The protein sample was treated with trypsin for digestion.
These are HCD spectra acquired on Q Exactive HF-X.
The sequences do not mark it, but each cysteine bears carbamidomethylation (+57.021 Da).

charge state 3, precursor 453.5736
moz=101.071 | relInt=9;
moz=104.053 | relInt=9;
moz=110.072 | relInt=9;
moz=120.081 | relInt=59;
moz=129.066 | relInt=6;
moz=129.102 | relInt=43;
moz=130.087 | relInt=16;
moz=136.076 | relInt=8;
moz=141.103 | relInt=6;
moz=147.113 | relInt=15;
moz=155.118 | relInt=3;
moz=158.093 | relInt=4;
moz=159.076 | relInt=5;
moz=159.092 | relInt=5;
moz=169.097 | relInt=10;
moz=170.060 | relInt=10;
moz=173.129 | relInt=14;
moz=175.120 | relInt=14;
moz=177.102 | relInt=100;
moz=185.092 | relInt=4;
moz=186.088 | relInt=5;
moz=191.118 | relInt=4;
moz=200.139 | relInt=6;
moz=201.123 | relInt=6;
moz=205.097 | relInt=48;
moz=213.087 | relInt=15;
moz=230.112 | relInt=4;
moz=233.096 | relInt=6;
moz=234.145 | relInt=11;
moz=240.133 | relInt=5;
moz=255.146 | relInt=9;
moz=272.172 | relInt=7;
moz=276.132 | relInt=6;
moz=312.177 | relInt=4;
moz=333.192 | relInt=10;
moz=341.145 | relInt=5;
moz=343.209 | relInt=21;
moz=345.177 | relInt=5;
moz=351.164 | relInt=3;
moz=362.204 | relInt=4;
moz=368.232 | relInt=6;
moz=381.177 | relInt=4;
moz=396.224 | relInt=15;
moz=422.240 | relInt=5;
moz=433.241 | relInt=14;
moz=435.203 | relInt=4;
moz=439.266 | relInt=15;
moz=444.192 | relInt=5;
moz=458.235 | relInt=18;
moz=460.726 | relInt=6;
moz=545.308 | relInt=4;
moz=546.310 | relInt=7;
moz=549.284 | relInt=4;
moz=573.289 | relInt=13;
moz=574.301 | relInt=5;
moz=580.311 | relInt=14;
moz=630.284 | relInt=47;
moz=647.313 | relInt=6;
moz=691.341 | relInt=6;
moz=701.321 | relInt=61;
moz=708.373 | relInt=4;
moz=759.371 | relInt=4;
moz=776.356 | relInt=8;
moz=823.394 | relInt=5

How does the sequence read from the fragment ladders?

The 3+ precursor at m/z 453.5736 corresponds to a neutral mass of 1357.699 Da.

From a start of water plus a proton (19.018), the y ions read from the C-terminal end:
y1 147.113: +128.095 = K
y2 234.145: +87.032 = S
y3 362.204: +128.059 = Q
y4 433.241: +71.037 = A
y5 580.311: +147.070 = F
y6 708.373: +128.062 = Q
y7 823.394: +115.021 = D
Remaining mass between the last y ion and MH+: 535.31 = a gap of unknown composition

b ladder (N-terminus first), start = proton (1.007):
b2 200.139: +199.132 = a mass that would fit A + K
b4 368.232: +168.093 = a mass that would fit A + P
b5 439.266: +71.034 = A

Joining the ladders at b 439.266 and y 823.394: 97.05 = P

What the steps support is [199.132][168.093]APDQFAQSK; they leave the rest open.

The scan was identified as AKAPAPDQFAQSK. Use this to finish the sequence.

- AK: calculated 199.132, observed 199.132
- AP: calculated 168.090, observed 168.093
The peptide's calculated mass is 1357.699 Da.

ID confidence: firm, 99%
Identified fragments:
Q immonium: 101.071
F immonium: 120.081
y1-H2O: 129.102
y1-NH3: 130.087
y1: 147.113
b2: 200.139
y2: 234.145
int(APA): 240.133
int(PDQ): 341.145
y3-NH3: 345.177
y3: 362.204
b4: 368.232
int(PAPD): 381.177
b5-NH3: 422.240
y4: 433.241
b5: 439.266
y8++: 460.726
y5: 580.311
y6-NH3: 691.341
y6: 708.373
y7: 823.394